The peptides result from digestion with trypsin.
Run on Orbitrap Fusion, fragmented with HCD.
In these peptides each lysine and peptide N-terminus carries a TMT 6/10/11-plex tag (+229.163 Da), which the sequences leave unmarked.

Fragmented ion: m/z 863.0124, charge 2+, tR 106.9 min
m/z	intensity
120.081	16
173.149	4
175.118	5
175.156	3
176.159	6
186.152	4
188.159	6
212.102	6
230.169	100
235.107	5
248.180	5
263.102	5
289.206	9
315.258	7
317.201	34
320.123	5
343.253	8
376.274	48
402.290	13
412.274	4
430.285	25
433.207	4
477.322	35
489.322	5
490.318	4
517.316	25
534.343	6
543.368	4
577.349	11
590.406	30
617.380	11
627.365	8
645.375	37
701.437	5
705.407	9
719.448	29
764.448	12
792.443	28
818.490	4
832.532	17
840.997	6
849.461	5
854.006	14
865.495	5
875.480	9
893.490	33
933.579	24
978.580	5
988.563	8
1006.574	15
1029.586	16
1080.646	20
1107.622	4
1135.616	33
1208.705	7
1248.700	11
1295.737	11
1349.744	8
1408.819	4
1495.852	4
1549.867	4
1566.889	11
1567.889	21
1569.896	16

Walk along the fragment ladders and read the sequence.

Precursor (2+) at m/z 863.0124: neutral mass 1724.010 Da.

y ions in order from the C-terminus, measured from water plus a proton (19.018):
y1 376.274: +357.256 = K(+229.16)
y2 477.322: +101.048 = T
y3 590.406: +113.084 = L/I
y4 719.448: +129.042 = E
y5 832.532: +113.084 = L/I
y6 933.579: +101.047 = T
y7 1080.646: +147.067 = F
y8 1208.705: +128.059 = Q
y9 1295.737: +87.032 = S
y10 1408.819: +113.082 = L/I
Delta mass, final y ion to intact peptide (MH+): 316.20 = S with the terminal +229.16

b series, read from the N-terminus, starting from a proton (1.007):
b1 317.201: +316.194 = S with the terminal +229.16
b2 430.285: +113.084 = L/I
b3 517.316: +87.031 = S
b4 645.375: +128.059 = Q
b5 792.443: +147.068 = F
b6 893.490: +101.047 = T
b7 1006.574: +113.084 = L/I
b8 1135.616: +129.042 = E
b9 1248.700: +113.084 = L/I
b10 1349.744: +101.044 = T
From the end of the b ladder to the whole peptide (MH+, less water): 357.26 = K(+229.16)

The spectrum matches SLSQFTIELTK, whose calculated mass is 1724.013 Da. The mass differences alone cannot distinguish L from I.

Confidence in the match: 0.99
Peaks accounted for:
120.081: immonium F
230.169: tag ion
289.206: a1
317.201: b1
376.274: y1
402.290: a2
412.274: b2-H2O
430.285: b2
477.322: y2
489.322: a3
517.316: b3
590.406: y3
617.380: a4
627.365: b4-H2O
645.375: b4
701.437: y4-H2O
719.448: y4
764.448: a5
792.443: b5
832.532: y5
854.006: p-H2O 2+
865.495: a6
875.480: b6-H2O
893.490: b6
933.579: y6
978.580: a7
988.563: b7-H2O
1006.574: b7
1080.646: y7
1107.622: a8
1135.616: b8
1208.705: y8
1248.700: b9
1295.737: y9
1349.744: b10
1408.819: y10